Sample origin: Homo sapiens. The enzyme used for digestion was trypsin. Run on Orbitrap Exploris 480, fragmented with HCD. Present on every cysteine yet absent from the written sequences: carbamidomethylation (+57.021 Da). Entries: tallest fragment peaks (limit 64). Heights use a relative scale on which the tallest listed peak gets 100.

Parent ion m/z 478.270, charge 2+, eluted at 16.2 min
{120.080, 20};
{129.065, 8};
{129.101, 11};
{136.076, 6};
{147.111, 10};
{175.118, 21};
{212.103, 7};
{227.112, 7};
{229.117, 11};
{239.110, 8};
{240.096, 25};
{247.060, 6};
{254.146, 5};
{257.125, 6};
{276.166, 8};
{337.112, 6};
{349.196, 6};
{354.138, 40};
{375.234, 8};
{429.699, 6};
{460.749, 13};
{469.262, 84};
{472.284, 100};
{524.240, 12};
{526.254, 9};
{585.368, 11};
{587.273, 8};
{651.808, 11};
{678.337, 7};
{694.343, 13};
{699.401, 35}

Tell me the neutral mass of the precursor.
954.525 Da; that is (m/z − 1.00728) times 2.

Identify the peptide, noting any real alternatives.
QQNLPVTR (confident, 99%)

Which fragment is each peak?
y1 175.118
b2-H2O 239.110
b2-NH3 240.096
b2 257.125
y2 276.166
b3-NH3 354.138
y3 375.234
precursor-H2O(2+) 469.262
y4 472.284
y5 585.368
y6 699.401

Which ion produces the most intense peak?
m/z 472.284, ion y4, the last 4 residues (PVTR), charge 1+.

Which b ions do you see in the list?
b2.

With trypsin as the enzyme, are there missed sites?
No site was missed.

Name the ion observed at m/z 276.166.
m/z 276.166 is y2: the last 2 residues (TR), charge 1+.